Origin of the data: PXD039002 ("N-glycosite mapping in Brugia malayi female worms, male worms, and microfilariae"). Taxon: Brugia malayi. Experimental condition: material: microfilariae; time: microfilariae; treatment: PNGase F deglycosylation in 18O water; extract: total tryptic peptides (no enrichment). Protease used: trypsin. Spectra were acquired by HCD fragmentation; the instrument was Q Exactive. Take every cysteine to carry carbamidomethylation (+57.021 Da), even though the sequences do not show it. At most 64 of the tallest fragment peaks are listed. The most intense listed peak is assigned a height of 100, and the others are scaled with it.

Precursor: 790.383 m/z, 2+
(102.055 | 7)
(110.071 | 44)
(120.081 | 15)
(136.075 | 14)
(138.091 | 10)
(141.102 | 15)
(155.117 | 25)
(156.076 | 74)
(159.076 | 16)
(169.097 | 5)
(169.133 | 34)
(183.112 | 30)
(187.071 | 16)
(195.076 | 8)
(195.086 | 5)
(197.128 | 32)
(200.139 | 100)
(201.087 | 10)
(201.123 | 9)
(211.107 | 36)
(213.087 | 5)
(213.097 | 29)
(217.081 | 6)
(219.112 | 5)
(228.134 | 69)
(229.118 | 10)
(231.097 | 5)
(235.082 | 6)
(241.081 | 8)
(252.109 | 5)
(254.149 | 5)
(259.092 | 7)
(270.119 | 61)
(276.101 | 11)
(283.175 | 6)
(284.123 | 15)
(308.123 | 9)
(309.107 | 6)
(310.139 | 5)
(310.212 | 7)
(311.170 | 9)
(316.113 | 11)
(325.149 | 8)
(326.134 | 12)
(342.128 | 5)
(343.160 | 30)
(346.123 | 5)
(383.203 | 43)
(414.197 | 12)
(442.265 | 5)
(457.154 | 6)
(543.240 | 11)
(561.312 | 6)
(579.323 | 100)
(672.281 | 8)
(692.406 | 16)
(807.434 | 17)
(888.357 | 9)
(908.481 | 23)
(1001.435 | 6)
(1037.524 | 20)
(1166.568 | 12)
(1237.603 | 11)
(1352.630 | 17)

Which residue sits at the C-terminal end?
Histidine, written H.

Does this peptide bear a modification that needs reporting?
Negative.

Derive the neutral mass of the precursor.
1578.751 Da, where the mass equals 2 times (m/z − 1.00728).

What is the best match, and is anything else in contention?
1. NLDAEETDIPVIGGH [0.99]

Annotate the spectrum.
ion	m/z
imm. E	102.055
imm. H	110.071
y1	156.076
int DA-CO	159.076
int PV-CO	169.133
int DA	187.071
y2-H2O	195.086
int PV	197.128
a2	200.139
int AE	201.087
int LD-CO	201.123
b2-NH3	211.107
int ET-H2O	213.087
y2	213.097
int TD	217.081
b2	228.134
int LD	229.118
int ET	231.097
int EE-H2O	241.081
y3-H2O	252.109
int EE	259.092
y3	270.119
int IPV	310.212
int DAE	316.113
b3-H2O	325.149
b3-NH3	326.134
b3	343.160
int ETD	346.123
y4	383.203
b4	414.197
b5	543.240
y6	579.323
b6	672.281
y7	692.406
y8	807.434
b8	888.357
y9	908.481
b9	1001.435
y10	1037.524
y11	1166.568
y12	1237.603
y13	1352.630

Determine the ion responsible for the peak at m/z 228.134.
Ion: b2. m/z: 228.134. Corresponds to the first 2 residues (NL), charge 1+.

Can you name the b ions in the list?
b2, b3, b4, b5, b6, b8 and b9.

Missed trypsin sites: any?
No, none.

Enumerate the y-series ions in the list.
y1, y2, y3, y4, y6, y7, y8, y9, y10, y11, y12 and y13.